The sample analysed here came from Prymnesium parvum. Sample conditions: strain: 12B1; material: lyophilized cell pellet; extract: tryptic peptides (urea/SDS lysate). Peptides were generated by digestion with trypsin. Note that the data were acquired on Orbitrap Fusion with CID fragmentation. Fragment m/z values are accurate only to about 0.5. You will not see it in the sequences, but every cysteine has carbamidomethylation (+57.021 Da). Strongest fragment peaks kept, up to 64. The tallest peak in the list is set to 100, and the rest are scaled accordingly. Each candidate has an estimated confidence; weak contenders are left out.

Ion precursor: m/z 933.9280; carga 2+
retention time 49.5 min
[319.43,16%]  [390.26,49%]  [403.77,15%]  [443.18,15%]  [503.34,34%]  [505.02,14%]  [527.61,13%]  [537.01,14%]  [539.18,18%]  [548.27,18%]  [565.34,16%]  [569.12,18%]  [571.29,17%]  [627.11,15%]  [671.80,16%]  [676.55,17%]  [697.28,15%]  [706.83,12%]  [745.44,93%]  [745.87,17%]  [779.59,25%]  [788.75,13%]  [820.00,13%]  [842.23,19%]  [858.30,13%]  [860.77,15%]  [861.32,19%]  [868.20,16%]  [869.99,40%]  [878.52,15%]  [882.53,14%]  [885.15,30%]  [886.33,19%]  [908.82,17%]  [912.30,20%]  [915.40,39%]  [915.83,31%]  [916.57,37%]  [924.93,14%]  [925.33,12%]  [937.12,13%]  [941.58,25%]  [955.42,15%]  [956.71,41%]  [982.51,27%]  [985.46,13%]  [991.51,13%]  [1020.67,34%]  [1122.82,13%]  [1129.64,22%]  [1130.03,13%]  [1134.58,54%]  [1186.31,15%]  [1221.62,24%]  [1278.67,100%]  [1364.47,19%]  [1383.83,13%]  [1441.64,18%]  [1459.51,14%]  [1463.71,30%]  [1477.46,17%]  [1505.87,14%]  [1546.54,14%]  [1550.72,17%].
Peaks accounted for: 390.26 -> y4 | 503.34 -> y5 | 745.44 -> y8 | 1020.67 -> y11 | 1134.58 -> y13 | 1221.62 -> y14 | 1278.67 -> y15 | 1463.71 -> y17 | 1550.72 -> y18 | 869.99 -> y20++ | 991.51 -> b13 | 1364.47 -> b17 | 443.18 -> b6-H2O | 571.29 -> b7-H2O | 924.93 -> prec-H2O++
Top candidate: GASTSGQGSGGGSMGNALSGVK (prob. 99%)
Mods: none
Mass error: -6.6 ppm
Share of listed intensity explained: 38%
Bonds covered: 11 of 21
Source protein: Peptide-methionine (R)-S-oxide reductase (AB1Y20_018861, A0AB34JTB8)
Position in protein: 37-58
Measured neutral mass: 1865.841 Da
Residues whose order the peaks leave open: G1-A2, S3-T4, G6-Q7, G12-S13, G15-A17, S19-K22